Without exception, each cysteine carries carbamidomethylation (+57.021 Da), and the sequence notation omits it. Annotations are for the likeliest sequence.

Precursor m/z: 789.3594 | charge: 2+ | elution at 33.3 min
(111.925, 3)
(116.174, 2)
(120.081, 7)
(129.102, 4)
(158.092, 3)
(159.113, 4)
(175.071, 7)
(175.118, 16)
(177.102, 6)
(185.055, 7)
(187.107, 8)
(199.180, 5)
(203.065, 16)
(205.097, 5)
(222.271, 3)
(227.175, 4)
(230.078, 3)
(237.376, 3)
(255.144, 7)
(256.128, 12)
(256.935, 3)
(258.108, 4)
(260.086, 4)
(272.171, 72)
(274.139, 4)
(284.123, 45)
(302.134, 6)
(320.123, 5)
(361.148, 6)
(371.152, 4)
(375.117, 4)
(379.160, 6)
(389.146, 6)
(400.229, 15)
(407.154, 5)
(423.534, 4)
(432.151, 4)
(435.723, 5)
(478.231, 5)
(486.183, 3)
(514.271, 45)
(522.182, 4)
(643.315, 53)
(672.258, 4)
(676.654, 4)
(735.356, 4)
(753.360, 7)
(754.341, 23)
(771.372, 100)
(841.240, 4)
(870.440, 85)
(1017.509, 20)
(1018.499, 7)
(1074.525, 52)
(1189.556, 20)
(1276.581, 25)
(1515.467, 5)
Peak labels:
y1 +R 175.118
y2 +P 272.171
y3 +Q 400.229
y4 +N 514.271
y5 +E 643.315
y6 +Q 771.372
y7 +V 870.440
y7++ 435.723
y8 +F 1017.509
y9 +G 1074.525
y10 +D 1189.556
y11 +S 1276.581
b2 +DS 203.065
b3 +V 302.134
y1-NH3 158.092
y2-NH3 255.144
y6-H2O 753.360
y6-NH3 754.341
b2-H2O 185.055
b3-H2O 284.123
b4-H2O 371.152
b5-H2O 486.183
a2 175.071
a3 274.139
SV-CO internal 159.113
GF-CO internal 177.102
SV internal 187.107
GF internal 205.097
QE internal 258.108
SDG internal 260.086
DGF internal 320.123
SDGF internal 407.154
imm. F 120.081
Match: DSVSDGFVQENQPR 99%
Elemental formula: C65H100N20O26
Precursor mass error: -4.8 ppm
Backbone bonds with an ion: 12 of 13
Species: Homo sapiens
Neutral mass: 1576.704 Da
Order not fixed by the main ion series: D1-S2

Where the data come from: Taxonomy: Homo sapiens. Proteolytic enzyme: trypsin. Which fragmentation method? HCD.